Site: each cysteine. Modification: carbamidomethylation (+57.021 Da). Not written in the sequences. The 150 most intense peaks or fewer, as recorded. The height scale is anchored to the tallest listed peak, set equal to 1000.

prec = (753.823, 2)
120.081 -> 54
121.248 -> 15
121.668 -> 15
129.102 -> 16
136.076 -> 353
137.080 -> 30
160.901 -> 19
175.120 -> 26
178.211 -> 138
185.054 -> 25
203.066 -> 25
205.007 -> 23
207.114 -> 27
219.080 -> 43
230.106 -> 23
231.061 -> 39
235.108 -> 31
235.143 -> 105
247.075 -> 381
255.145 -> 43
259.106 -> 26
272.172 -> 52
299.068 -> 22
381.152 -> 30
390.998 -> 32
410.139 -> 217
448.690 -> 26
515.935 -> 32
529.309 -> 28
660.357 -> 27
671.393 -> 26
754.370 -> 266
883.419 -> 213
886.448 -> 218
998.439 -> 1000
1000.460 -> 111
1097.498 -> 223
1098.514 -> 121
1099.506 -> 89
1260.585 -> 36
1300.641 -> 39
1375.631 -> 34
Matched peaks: 175.12 (y1); 272.17 (y2); 883.42 (y7); 998.44 (y8); 1097.50 (y9); 1260.59 (y10); 247.08 (b2); 410.14 (b3); 255.15 (y2-17); 219.08 (a2); 120.08 (immonium F); 136.08 (immonium Y); 137.08 (immonium Y isotope)
Interpretation: MDYVN[Deamidated]EGMFFPR
Est. probability: 0.99
PTMs: deamidation on N5 | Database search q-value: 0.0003 | Protein's organism: Trichoplusia ni | Precursor neutral mass: 1505.631 Da | Order not fixed by the main ion series: M1-D2, E6-F10

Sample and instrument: Species in the dataset: Spodoptera frugiperda and Trichoplusia ni. Sample details: strain: High Five; material: cells; extract: tryptic peptides, high pH reversed-phase prefractionated; method: MaxQuant Andromeda peak list, HCD FTMS. The digestion used trypsin. The software merged each recognised isotope cluster into one peak at charge 1.